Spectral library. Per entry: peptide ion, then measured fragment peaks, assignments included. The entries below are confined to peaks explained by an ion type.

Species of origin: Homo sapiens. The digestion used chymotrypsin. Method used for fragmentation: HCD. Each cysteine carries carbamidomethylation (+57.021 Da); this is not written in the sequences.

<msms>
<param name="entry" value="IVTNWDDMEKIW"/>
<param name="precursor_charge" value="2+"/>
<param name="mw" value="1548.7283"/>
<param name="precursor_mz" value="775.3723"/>
<ms2>
  <peak mass="159.092" height="16" ann="imm(W)"/>
  <peak mass="185.165" height="100" ann="a2"/>
  <peak mass="201.124" height="6" ann="internal-VT"/>
  <peak mass="205.098" height="42" ann="y1"/>
  <peak mass="213.160" height="62" ann="b2"/>
  <peak mass="216.098" height="22" ann="internal-TN"/>
  <peak mass="240.135" height="12" ann="internal-EK-H2O"/>
  <peak mass="258.145" height="8" ann="internal-EK"/>
  <peak mass="314.208" height="13" ann="b3"/>
  <peak mass="318.182" height="22" ann="y2"/>
  <peak mass="371.230" height="5" ann="internal-EKI"/>
  <peak mass="402.178" height="6" ann="internal-TNW"/>
  <peak mass="410.241" height="6" ann="b4-H2O"/>
  <peak mass="428.252" height="7" ann="b4"/>
  <peak mass="446.278" height="21" ann="y3"/>
  <peak mass="491.146" height="12" ann="internal-DDME"/>
  <peak mass="502.271" height="6" ann="internal-MEKI"/>
  <peak mass="517.206" height="6" ann="internal-TNWD"/>
  <peak mass="575.320" height="10" ann="y4"/>
  <peak mass="586.336" height="5" ann="a5"/>
  <peak mass="597.305" height="5" ann="b5-NH3"/>
  <peak mass="614.331" height="6" ann="b5"/>
  <peak mass="664.818" height="5" ann="b11-NH3++"/>
  <peak mass="706.362" height="8" ann="y5"/>
  <peak mass="766.863" height="5" ann="p-NH3++"/>
  <peak mass="821.388" height="12" ann="y6"/>
  <peak mass="844.386" height="5" ann="b7"/>
  <peak mass="918.404" height="21" ann="y7-H2O"/>
  <peak mass="936.415" height="25" ann="y7"/>
  <peak mass="958.401" height="5" ann="b8-NH3"/>
  <peak mass="1086.458" height="5" ann="b9-H2O"/>
  <peak mass="1087.446" height="14" ann="b9-NH3"/>
  <peak mass="1104.471" height="11" ann="b9"/>
  <peak mass="1122.495" height="23" ann="y8"/>
  <peak mass="1215.543" height="6" ann="b10-NH3"/>
  <peak mass="1232.564" height="10" ann="b10"/>
  <peak mass="1236.538" height="16" ann="y9"/>
  <peak mass="1337.586" height="42" ann="y10"/>
  <peak mass="1345.648" height="14" ann="b11"/>
  <peak mass="1436.654" height="5" ann="y11"/>
</ms2>
</msms>
How sure: 0.99

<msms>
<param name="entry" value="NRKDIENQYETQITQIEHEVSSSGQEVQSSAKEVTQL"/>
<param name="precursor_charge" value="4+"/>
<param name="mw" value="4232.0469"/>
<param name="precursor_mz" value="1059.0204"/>
<ms2>
  <peak mass="230.114" height="65" ann="internal-TQ"/>
  <peak mass="242.151" height="48" ann="y2-H2O"/>
  <peak mass="243.135" height="46" ann="y2-NH3"/>
  <peak mass="260.161" height="46" ann="y2"/>
  <peak mass="344.183" height="27" ann="y3-NH3"/>
  <peak mass="361.209" height="54" ann="y3"/>
  <peak mass="645.810" height="18" ann="b10++"/>
  <peak mass="717.416" height="24" ann="y6"/>
  <peak mass="760.363" height="25" ann="b12++"/>
  <peak mass="788.454" height="27" ann="y7"/>
  <peak mass="816.905" height="37" ann="b13++"/>
  <peak mass="875.486" height="39" ann="y8"/>
  <peak mass="962.518" height="85" ann="y9"/>
  <peak mass="972.466" height="39" ann="b25+++"/>
  <peak mass="988.000" height="18" ann="b16++"/>
  <peak mass="1015.481" height="96" ann="b26+++"/>
  <peak mass="1048.504" height="45" ann="b27+++"/>
  <peak mass="1073.552" height="42" ann="y10-NH3"/>
  <peak mass="1090.577" height="64" ann="y10"/>
  <peak mass="1091.190" height="27" ann="b28+++"/>
  <peak mass="1120.201" height="14" ann="b29+++"/>
  <peak mass="1185.573" height="21" ann="b19++"/>
  <peak mass="1189.645" height="28" ann="y11"/>
  <peak mass="1235.108" height="79" ann="b20++"/>
  <peak mass="1258.605" height="41" ann="b33+++"/>
  <peak mass="1278.625" height="32" ann="b21++"/>
  <peak mass="1291.626" height="100" ann="b34+++"/>
  <peak mass="1313.635" height="32" ann="b22-NH3++"/>
  <peak mass="1322.138" height="20" ann="b22++"/>
  <peak mass="1325.309" height="59" ann="b35+++"/>
  <peak mass="1356.652" height="20" ann="b23-H2O++"/>
  <peak mass="1365.656" height="23" ann="b23++"/>
  <peak mass="1367.996" height="15" ann="b36+++"/>
  <peak mass="1394.166" height="24" ann="b24++"/>
  <peak mass="1458.194" height="37" ann="b25++"/>
  <peak mass="1522.717" height="51" ann="b26++"/>
  <peak mass="1572.252" height="36" ann="b27++"/>
</ms2>
</msms>
How sure: 0.99

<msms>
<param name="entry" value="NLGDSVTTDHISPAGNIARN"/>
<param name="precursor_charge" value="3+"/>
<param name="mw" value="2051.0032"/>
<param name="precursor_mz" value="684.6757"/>
<ms2>
  <peak mass="183.113" height="11" ann="internal-VT-H2O"/>
  <peak mass="200.140" height="72" ann="a2"/>
  <peak mass="201.124" height="3" ann="internal-VT"/>
  <peak mass="211.108" height="3" ann="b2-NH3"/>
  <peak mass="228.135" height="21" ann="b2"/>
  <peak mass="285.157" height="3" ann="b3"/>
  <peak mass="338.183" height="3" ann="internal-HIS"/>
  <peak mass="360.200" height="3" ann="y3"/>
  <peak mass="383.157" height="2" ann="b4-NH3"/>
  <peak mass="400.184" height="2" ann="b4"/>
  <peak mass="406.724" height="5" ann="y8++"/>
  <peak mass="455.190" height="2" ann="internal-TTDH"/>
  <peak mass="568.274" height="3" ann="b6-H2O"/>
  <peak mass="575.312" height="5" ann="y11++"/>
  <peak mass="632.825" height="3" ann="y12++"/>
  <peak mass="644.349" height="6" ann="y6"/>
  <peak mass="715.387" height="4" ann="y7"/>
  <peak mass="725.363" height="3" ann="y14-NH3++"/>
  <peak mass="733.873" height="17" ann="y14++"/>
  <peak mass="783.407" height="8" ann="y15++"/>
  <peak mass="795.413" height="3" ann="y8-NH3"/>
  <peak mass="812.440" height="31" ann="y8"/>
  <peak mass="818.414" height="4" ann="y16-NH3++"/>
  <peak mass="826.924" height="20" ann="y16++"/>
  <peak mass="846.921" height="4" ann="b17++"/>
  <peak mass="875.929" height="3" ann="y17-NH3++"/>
  <peak mass="884.437" height="13" ann="y17++"/>
  <peak mass="899.472" height="47" ann="y9"/>
  <peak mass="903.942" height="10" ann="y18-H2O++"/>
  <peak mass="904.439" height="20" ann="y18-NH3++"/>
  <peak mass="912.948" height="100" ann="y18++"/>
  <peak mass="969.490" height="3" ann="y19++"/>
  <peak mass="1012.556" height="14" ann="y10"/>
  <peak mass="1149.615" height="8" ann="y11"/>
  <peak mass="1264.643" height="4" ann="y12"/>
  <peak mass="1365.691" height="4" ann="y13"/>
  <peak mass="1466.731" height="4" ann="y14"/>
</ms2>
</msms>
How sure: 0.98

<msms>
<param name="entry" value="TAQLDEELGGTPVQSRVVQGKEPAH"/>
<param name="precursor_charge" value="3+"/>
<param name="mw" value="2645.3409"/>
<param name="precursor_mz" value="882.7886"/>
<ms2>
  <peak mass="156.077" height="13" ann="y1"/>
  <peak mass="173.093" height="10" ann="b2"/>
  <peak mass="200.104" height="3" ann="internal-AQ"/>
  <peak mass="214.156" height="4" ann="internal-QL-CO"/>
  <peak mass="242.151" height="3" ann="internal-QL"/>
  <peak mass="301.152" height="29" ann="b3"/>
  <peak mass="324.168" height="30" ann="y3"/>
  <peak mass="357.178" height="6" ann="internal-QLD"/>
  <peak mass="374.121" height="3" ann="internal-DEE"/>
  <peak mass="386.241" height="3" ann="a4"/>
  <peak mass="414.236" height="9" ann="b4"/>
  <peak mass="435.200" height="5" ann="y4-H2O"/>
  <peak mass="453.211" height="6" ann="y4"/>
  <peak mass="487.205" height="3" ann="internal-LDEE"/>
  <peak mass="511.253" height="3" ann="b5-H2O"/>
  <peak mass="529.263" height="7" ann="b5"/>
  <peak mass="604.331" height="3" ann="y11++"/>
  <peak mass="638.328" height="5" ann="y6"/>
  <peak mass="640.296" height="5" ann="b6-H2O"/>
  <peak mass="658.306" height="6" ann="b6"/>
  <peak mass="668.362" height="4" ann="y12++"/>
  <peak mass="766.423" height="33" ann="y14++"/>
  <peak mass="769.341" height="4" ann="b7-H2O"/>
  <peak mass="787.349" height="10" ann="b7"/>
  <peak mass="816.947" height="9" ann="y15++"/>
  <peak mass="825.429" height="4" ann="y23+++"/>
  <peak mass="845.458" height="27" ann="y16++"/>
  <peak mass="864.963" height="7" ann="y17-H2O++"/>
  <peak mass="865.461" height="13" ann="y8"/>
  <peak mass="873.969" height="100" ann="y17++"/>
  <peak mass="876.787" height="3" ann="p-H2O+++"/>
  <peak mass="900.434" height="6" ann="b8"/>
  <peak mass="921.505" height="3" ann="y18-H2O++"/>
  <peak mass="930.511" height="50" ann="y18++"/>
  <peak mass="986.026" height="5" ann="y19-H2O++"/>
  <peak mass="995.032" height="30" ann="y19++"/>
  <peak mass="1050.548" height="7" ann="y20-H2O++"/>
  <peak mass="1059.553" height="27" ann="y20++"/>
  <peak mass="1108.062" height="6" ann="y21-H2O++"/>
  <peak mass="1117.067" height="55" ann="y21++"/>
  <peak mass="1164.604" height="5" ann="y22-H2O++"/>
  <peak mass="1173.609" height="39" ann="y22++"/>
  <peak mass="1229.128" height="6" ann="y23-NH3++"/>
  <peak mass="1237.639" height="4" ann="y23++"/>
  <peak mass="1531.838" height="3" ann="y14"/>
</ms2>
</msms>
How sure: 0.99

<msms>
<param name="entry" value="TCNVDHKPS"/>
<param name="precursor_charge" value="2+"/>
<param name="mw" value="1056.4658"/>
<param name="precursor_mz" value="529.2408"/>
<ms2>
  <peak mass="110.072" height="13" ann="imm(H)"/>
  <peak mass="203.103" height="100" ann="y2"/>
  <peak mass="234.091" height="16" ann="a2"/>
  <peak mass="262.086" height="56" ann="b2"/>
  <peak mass="331.198" height="21" ann="y3"/>
  <peak mass="376.129" height="17" ann="b3"/>
  <peak mass="381.189" height="23" ann="internal-DHK"/>
  <peak mass="398.703" height="7" ann="y7++"/>
  <peak mass="466.206" height="12" ann="internal-NVDH"/>
  <peak mass="468.257" height="20" ann="y4"/>
  <peak mass="470.204" height="7" ann="y8-NH3++"/>
  <peak mass="475.197" height="7" ann="b4"/>
  <peak mass="476.720" height="10" ann="b8++"/>
  <peak mass="478.717" height="35" ann="y8++"/>
  <peak mass="480.257" height="13" ann="internal-VDHK"/>
  <peak mass="520.236" height="28" ann="p-H2O++"/>
  <peak mass="583.284" height="21" ann="y5"/>
  <peak mass="590.226" height="8" ann="b5"/>
  <peak mass="682.352" height="11" ann="y6"/>
  <peak mass="699.289" height="10" ann="a6"/>
  <peak mass="727.284" height="16" ann="b6"/>
  <peak mass="796.395" height="47" ann="y7"/>
  <peak mass="855.378" height="55" ann="b7"/>
</ms2>
</msms>
How sure: 0.99